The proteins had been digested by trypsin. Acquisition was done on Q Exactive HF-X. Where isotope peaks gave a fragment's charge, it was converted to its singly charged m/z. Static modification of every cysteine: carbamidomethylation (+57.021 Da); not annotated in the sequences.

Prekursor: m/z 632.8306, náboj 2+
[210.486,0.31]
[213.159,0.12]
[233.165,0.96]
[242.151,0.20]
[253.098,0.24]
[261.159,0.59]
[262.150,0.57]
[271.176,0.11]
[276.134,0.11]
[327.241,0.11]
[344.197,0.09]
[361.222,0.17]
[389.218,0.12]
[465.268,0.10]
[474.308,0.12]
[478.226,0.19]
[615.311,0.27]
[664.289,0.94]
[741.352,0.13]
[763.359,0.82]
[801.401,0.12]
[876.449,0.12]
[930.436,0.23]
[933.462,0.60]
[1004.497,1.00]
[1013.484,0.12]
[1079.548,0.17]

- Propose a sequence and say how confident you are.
  - LFAGLVGESESR, 99%

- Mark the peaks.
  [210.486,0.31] [?]
[213.159,0.12] [int. LV]
[233.165,0.96] [a2]
[242.151,0.20] [int. AGL]
[253.098,0.24] [?]
[261.159,0.59] [b2]
[262.150,0.57] [y2]
[271.176,0.11] [?]
[276.134,0.11] [int. FAG]
[327.241,0.11] [?]
[344.197,0.09] [?]
[361.222,0.17] [a4]
[389.218,0.12] [b4]
[465.268,0.10] [?]
[474.308,0.12] [?]
[478.226,0.19] [y4]
[615.311,0.27] [?]
[664.289,0.94] [y6]
[741.352,0.13] [?]
[763.359,0.82] [y7]
[801.401,0.12] [?]
[876.449,0.12] [y8]
[930.436,0.23] [?]
[933.462,0.60] [y9]
[1004.497,1.00] [y10]
[1013.484,0.12] [?]
[1079.548,0.17] [?]